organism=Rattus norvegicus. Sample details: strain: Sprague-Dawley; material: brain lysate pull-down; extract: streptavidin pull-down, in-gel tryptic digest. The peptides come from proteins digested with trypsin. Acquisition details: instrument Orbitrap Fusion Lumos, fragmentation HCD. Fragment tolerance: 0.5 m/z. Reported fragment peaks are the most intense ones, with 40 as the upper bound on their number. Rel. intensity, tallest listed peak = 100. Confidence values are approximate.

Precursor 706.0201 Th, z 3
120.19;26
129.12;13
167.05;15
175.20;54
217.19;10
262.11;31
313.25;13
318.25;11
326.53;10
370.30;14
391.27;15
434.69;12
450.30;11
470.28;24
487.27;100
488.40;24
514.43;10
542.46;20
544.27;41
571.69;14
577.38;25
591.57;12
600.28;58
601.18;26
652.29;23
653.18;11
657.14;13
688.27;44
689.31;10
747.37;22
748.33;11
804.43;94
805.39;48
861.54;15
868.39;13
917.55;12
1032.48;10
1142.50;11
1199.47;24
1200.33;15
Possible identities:
1. (cam)-RVHSDSETDDIGFIPSKR (confidence 50%)
2. RVH(cam)SDSETDDIGFIPSKR (confidence 20%)
3. something unlisted (confidence 30%)
Annotation, assuming the first:
imm. F	120.19
y1	175.20
b2	313.25
b5²⁺	326.53
b6²⁺	370.30
b7²⁺	434.69
b3	450.30
y4-NH3	470.28
y4	487.27
y4 isotope	488.40
b14³⁺	544.27
y5 or b10²⁺	600.28
b5	652.29
b5 isotope	653.18
b11²⁺	657.14
y6	747.37
y6 isotope	748.33
y7	804.43
y7 isotope	805.39
b7	868.39
y8	917.55
y9	1032.48
b10	1199.47
b10 isotope	1200.33